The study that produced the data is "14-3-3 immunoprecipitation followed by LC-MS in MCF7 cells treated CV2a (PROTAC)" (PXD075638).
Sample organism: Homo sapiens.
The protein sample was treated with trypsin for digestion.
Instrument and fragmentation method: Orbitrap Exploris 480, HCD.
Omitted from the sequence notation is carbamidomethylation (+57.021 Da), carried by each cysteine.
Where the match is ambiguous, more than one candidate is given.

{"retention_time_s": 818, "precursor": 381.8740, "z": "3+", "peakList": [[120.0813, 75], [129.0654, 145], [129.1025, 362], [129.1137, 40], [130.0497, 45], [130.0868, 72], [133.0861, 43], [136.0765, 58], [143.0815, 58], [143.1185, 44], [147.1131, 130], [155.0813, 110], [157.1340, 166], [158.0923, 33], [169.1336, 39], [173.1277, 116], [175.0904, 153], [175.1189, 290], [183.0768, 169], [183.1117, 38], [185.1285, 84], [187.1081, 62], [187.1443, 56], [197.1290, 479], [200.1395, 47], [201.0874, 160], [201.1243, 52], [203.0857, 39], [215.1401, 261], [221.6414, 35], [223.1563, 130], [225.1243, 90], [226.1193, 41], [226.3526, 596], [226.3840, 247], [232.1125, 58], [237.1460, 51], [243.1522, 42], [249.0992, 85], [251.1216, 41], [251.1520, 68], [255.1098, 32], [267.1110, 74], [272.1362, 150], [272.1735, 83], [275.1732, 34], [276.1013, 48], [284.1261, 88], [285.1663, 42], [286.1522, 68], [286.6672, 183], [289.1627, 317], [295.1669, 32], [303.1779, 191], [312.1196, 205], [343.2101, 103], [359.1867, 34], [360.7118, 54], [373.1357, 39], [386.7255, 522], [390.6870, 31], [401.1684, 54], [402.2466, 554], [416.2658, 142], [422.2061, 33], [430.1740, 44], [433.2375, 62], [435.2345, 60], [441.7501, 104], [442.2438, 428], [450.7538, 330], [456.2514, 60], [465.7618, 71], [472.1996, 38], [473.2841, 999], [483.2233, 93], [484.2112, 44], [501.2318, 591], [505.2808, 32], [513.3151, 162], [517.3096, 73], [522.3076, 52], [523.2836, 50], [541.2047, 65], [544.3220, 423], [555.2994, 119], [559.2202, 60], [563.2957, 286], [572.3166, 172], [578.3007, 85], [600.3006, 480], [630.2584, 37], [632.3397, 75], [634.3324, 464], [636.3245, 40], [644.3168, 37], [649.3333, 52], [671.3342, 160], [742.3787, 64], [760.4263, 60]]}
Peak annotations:
- y1, 175.12
- y2, 289.16
- y3, 402.25
- y4, 473.28
- y4++, 237.15
- y5, 544.32
- b2, 200.14
- b5, 501.23
- b5++, 251.12
- b6, 600.30
- b7, 671.33
- b8, 742.38
- y1-NH3, 158.09
- y2-NH3, 272.14
- b2-NH3, 183.11
- b5-H2O, 483.22
- int AEGD, 373.14
- int EGDV, 401.17
- imm(R), 129.11
Assignment: KAEGDVAALNR
Match confidence: 0.99
Formula: C47H82N16O17
Monoisotopic mass: 1142.6044 Da
Precursor mass error: -3.7 ppm
Share of listed intensity explained: 32%